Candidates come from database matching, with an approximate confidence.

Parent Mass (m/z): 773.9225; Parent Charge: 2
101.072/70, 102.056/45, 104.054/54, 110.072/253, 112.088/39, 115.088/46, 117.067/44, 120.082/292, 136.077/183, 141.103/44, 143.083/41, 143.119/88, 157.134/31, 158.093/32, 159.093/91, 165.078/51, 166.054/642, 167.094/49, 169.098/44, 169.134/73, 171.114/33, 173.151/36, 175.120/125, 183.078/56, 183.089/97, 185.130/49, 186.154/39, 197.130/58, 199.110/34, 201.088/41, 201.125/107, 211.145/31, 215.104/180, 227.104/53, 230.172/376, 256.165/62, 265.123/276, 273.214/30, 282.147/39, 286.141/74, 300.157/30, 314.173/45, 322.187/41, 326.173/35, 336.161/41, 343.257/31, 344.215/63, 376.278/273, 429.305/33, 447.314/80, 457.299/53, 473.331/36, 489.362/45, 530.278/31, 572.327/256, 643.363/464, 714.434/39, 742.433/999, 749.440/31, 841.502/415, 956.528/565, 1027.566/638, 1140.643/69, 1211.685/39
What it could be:
1. (tmt)-NIDAVVDAIAAVM(ox), 0.99
Molecular formula: C64[13C]4H116N15[15N]O22S | Bond coverage: 12 of 12 | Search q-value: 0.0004 | Residues the ladder does not order: none
Fragment annotation: 102.056 y1-64 | 104.054 M immonium | 115.088 int(AA-28) | 143.083 int(AA) | 143.119 int(AV-28) | 157.134 int(AI-28) | 166.054 y1 | 171.114 int(AV) | 185.130 int(AI) | 201.125 y2-64 | 215.104 int(VD) | 230.172 whole tag | 256.165 int(AIA) | 265.123 y2 | 286.141 int(DAV) | 300.157 int(IDA) | 314.173 int(VVD) | 336.161 y3 | 344.215 b1 | 429.305 a2 | 457.299 b2 | 572.327 b3 | 643.363 b4 | 714.434 a5 | 742.433 b5 | 841.502 b6 | 956.528 b7 | 1027.566 b8 | 1140.643 b9 | 1211.685 b10

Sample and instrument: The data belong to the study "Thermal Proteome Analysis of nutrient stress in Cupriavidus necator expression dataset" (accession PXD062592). Sample organism: Cupriavidus necator H16. Sample details: strain: H16; material: cells. Proteins were subjected to digestion with trypsin. These spectra were measured on Q Exactive. These are deconvoluted peaks, so an ion of higher charge, the precursor included, can appear at its 1+ m/z.